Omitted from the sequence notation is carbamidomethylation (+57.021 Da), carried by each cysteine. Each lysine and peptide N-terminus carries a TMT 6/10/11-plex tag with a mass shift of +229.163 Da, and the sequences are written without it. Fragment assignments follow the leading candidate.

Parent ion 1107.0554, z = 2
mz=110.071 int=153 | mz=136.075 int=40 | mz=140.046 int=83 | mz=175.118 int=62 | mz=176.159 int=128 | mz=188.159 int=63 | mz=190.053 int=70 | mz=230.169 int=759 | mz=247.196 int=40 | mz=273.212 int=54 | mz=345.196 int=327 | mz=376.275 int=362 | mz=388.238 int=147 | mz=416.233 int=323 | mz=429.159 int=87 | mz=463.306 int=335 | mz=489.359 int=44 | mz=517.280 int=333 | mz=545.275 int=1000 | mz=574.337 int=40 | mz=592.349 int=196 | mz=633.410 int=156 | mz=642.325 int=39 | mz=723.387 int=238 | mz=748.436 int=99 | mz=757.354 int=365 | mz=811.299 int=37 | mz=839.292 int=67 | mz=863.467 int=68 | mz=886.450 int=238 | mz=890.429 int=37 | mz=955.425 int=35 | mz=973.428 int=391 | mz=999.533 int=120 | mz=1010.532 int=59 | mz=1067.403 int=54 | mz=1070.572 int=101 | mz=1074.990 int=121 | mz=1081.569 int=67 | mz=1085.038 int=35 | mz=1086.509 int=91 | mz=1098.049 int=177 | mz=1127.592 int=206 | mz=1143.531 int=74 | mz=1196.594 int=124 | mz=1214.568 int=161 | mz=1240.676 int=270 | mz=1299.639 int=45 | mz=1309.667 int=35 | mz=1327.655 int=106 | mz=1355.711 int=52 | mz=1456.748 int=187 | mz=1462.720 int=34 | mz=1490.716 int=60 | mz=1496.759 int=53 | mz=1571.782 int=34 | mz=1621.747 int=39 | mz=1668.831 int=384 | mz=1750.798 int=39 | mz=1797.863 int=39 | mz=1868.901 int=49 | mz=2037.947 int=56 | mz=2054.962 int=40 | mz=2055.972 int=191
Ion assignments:
y1 +K: 376.275
y2 +S: 463.306
y3 +E: 592.349
y4 +M: 723.387
y5 +Y: 886.450
y6 +L: 999.533
y7 +A: 1070.572
y8 +G: 1127.592
y9 +L: 1240.676
y10 +D: 1355.711
y11 +T: 1456.748
y12 +D: 1571.782
y13 +P: 1668.831
y14 +E: 1797.863
y15 +A: 1868.901
b1 +D: 345.196
b2 +A: 416.233
b3 +E: 545.275
b4 +P: 642.325
b5 +D: 757.354
b7 +TD: 973.428
b8 +L: 1086.509
b9 +G: 1143.531
b10 +A: 1214.568
b11 +L: 1327.655
b12 +Y: 1490.716
b13 +M: 1621.747
b14 +E: 1750.798
y3-H2O: 574.337
y14-H2O²⁺: 890.429
b7-H2O: 955.425
a2: 388.238
a3: 517.280
a12: 1462.720
p-H2O²⁺: 1098.049
internal PDTD: 429.159
immonium Y: 136.075
whole tag: 230.169
Likeliest peptide: DAEPDTDLGALYMESK (confidence 99%)
PTMs: only the fixed ones
Formula: C90[13C]8H155N19[15N]2O34S
Monoisotopic mass: 2212.0975 Da
Intensity explained: 79%
Source protein: Uncharacterized protein (NEMVEDRAFT_v1g240898, A7RV51)
Residues: 773-788
Taxon: Nematostella vectensis

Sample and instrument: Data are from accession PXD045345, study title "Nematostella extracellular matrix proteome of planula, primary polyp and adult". Sample source (organism): Nematostella vectensis. Experimental condition: material: decellularized mesoglea (extracellular matrix). Protease for the digest: trypsin. The instrument used was Q Exactive.